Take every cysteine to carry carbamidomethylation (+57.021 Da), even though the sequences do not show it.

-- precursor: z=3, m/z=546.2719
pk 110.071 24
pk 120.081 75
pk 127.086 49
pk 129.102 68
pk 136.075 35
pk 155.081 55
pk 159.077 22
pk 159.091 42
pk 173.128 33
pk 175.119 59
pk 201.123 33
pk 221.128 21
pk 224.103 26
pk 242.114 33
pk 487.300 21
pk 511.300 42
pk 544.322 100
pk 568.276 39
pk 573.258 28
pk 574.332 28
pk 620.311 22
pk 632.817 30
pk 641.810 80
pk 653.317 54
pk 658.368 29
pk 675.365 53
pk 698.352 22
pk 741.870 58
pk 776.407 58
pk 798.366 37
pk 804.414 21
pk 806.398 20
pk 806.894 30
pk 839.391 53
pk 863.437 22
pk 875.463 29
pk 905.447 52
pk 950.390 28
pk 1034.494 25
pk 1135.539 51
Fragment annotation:
m/z 120.08: immonium F
m/z 127.09: a2
m/z 155.08: b2
m/z 173.13: internal SL-CO
m/z 175.12: y1
m/z 201.12: internal SL
m/z 224.10: b3-H2O
m/z 242.11: b3
m/z 487.30: y4
m/z 544.32: y5
m/z 568.28: y10++
m/z 641.81: y11++
m/z 675.37: y6
m/z 698.35: y12++
m/z 741.87: y13++
m/z 776.41: y7
m/z 905.45: y8
m/z 1034.49: y9
m/z 1135.54: y10
Putative peptide: GPSLFTEETMGPSKR
Confidence in the match: confident
PTMs: none
Chemical formula: C70H113N19O24S
Precursor mass error: +0.7 ppm
Explained intensity: 57%
Backbone bonds with an ion: 11 of 14
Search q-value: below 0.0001
Protein: Rhoptry protein ROP9 (ROP9, S8F3X8)
Species: Toxoplasma gondii
Stretches of unproven order: G1-P2, P12-K14

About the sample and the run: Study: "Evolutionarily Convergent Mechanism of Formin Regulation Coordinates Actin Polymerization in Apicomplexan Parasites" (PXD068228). Material from Toxoplasma gondii ME49 was analysed. The sample: strain: ME49; extract: in-gel tryptic digest. Digestion enzyme: trypsin. Measured on Orbitrap Eclipse.